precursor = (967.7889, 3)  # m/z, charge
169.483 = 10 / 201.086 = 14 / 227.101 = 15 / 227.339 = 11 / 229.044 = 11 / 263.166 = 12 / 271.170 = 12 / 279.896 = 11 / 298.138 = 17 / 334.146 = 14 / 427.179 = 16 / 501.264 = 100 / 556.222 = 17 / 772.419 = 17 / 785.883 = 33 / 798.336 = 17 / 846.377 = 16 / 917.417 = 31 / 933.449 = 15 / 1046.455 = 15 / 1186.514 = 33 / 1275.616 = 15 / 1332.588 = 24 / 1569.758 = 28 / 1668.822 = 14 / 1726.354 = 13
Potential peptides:
  [+57.0215]-IGTETTEGAESAQPEAEELEATVPQEK (prob. 35%)
Observed mass: 2900.345 Da
Fragment assignments: int(AE) = 201.086 | int(PE) = 227.101 | int(PEA) = 298.138 | int(PEAE) = 427.179 | y4 = 501.264 | int(PEAEE) = 556.222 | y7 = 772.419 | b8 = 846.377 | b9 = 917.417 | b10 = 1046.455 | b12-H2O = 1186.514 | b13 = 1332.588 | y14 = 1569.758

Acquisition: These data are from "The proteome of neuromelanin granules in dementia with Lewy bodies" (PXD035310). Sample: Homo sapiens. The peptides come from proteins digested with trypsin. Setup: Orbitrap Fusion Lumos, HCD.